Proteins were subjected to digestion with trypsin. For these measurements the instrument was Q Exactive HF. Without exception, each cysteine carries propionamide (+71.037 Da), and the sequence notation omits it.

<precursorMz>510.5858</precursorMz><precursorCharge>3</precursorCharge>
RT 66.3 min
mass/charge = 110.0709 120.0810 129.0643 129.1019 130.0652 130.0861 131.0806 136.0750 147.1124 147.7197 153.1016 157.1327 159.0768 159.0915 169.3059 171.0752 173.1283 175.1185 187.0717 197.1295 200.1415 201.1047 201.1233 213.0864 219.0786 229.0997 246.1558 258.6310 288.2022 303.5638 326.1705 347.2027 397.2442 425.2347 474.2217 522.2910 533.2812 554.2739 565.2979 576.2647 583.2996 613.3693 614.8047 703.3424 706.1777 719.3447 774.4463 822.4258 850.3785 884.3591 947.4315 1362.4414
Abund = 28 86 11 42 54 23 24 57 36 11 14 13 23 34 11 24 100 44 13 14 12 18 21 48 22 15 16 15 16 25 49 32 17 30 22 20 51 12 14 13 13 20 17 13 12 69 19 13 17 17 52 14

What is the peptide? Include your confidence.
ASPDLVPMGEWTAR, 99%

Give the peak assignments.
y1 at 175.1185, y2 at 246.1558, y3 at 347.2027, y4 at 533.2812, y6 at 719.3447, y7 at 850.3785, y8 at 947.4315, y8^2 at 474.2217, b2 at 159.0768, b6 at 583.2996, y4-NH3^2 at 258.6310, b6-H2O at 565.2979, a2 at 131.0806, internal PDL at 326.1705, internal PDLV at 425.2347, internal PDLVP at 522.2910, W immonium at 159.0915

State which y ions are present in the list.
y1, y2, y3, y4, y6, y7 and y8.

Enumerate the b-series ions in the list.
b2 and b6.

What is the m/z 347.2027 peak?
The peak at m/z 347.2027 is the ion y3, which here means the last 3 residues (TAR), charge 1+.